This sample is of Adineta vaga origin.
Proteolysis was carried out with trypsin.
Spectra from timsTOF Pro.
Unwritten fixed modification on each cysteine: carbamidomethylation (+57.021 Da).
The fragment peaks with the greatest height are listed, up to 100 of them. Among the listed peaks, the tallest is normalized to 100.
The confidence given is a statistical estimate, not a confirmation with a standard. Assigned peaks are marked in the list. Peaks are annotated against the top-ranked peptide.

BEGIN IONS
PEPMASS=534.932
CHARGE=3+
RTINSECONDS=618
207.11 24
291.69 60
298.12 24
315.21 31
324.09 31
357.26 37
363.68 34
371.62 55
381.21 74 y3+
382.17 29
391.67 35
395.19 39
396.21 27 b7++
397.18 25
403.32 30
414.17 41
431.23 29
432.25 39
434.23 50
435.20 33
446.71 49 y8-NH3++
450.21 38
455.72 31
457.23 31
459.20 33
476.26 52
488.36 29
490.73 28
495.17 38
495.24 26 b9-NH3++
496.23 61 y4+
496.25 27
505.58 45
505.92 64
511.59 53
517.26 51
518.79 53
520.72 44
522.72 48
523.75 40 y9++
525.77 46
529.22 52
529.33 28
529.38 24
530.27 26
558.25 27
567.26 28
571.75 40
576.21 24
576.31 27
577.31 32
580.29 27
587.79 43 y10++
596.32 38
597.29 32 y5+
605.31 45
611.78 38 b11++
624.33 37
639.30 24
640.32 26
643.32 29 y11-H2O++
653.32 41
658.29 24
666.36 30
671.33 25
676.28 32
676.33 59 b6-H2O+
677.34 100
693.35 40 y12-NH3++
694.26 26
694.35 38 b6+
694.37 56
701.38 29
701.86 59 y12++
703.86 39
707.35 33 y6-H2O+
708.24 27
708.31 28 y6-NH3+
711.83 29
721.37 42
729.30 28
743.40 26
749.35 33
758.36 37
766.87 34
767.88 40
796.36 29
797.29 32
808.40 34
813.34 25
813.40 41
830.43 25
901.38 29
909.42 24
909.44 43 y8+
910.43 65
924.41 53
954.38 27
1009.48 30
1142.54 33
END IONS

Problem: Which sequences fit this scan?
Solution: AEVEKHPSQTDFSK
ID confidence: 99%

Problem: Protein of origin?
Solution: SH3 domain-containing protein (EDS130_LOCUS10076, A0A813ZZH5, Adineta ricciae), residues 146 to 159; the same sequence is also encoded elsewhere (other genes: 1).

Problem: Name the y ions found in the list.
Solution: y3, y4, y5, y8, y9, y10 and y12.

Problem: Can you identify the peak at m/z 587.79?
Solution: Ion y10++ is the peak at m/z 587.79: the last 10 residues (KHPSQTDFSK), charge 2+.

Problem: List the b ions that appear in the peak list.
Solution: b6, b7 and b11.